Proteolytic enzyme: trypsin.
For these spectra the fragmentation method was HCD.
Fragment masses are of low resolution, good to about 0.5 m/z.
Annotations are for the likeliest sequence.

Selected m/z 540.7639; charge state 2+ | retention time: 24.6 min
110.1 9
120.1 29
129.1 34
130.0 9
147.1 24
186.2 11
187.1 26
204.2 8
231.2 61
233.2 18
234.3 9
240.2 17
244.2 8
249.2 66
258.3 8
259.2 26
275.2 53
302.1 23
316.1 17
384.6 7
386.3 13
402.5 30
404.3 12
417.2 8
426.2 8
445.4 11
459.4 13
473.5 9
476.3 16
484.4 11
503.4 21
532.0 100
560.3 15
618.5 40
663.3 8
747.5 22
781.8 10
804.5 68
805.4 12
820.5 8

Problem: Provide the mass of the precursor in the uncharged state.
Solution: Applying (m/z − 1.00728) × 2 yields 1079.513 Da.

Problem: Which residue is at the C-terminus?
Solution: That is lysine (K).

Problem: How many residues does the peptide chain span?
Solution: Length: 9 residues.

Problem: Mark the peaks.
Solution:
120.1 → immonium F
129.1 → y1-H2O+
147.1 → y1+
249.2 → a2+
258.3 → y2-NH3+
259.2 → b2-H2O+
275.2 → y2+
316.1 → b3-H2O+
386.3 → y3-H2O+
404.3 → y3+
476.3 → y8++
503.4 → y4+
532.0 → p-H2O++
560.3 → b5-H2O+
618.5 → y5+
747.5 → y6+
804.5 → y7+
805.4 → y7+ M+1

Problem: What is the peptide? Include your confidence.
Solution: EFGEDVEKK
Confidence: near certain

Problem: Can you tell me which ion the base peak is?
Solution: That peak, m/z 532.0, is p-H2O++: the whole peptide after loss of water.

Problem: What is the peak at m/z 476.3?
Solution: The identity of the m/z 476.3 peak is y8++: the last 8 residues (FGEDVEKK), charge 2+.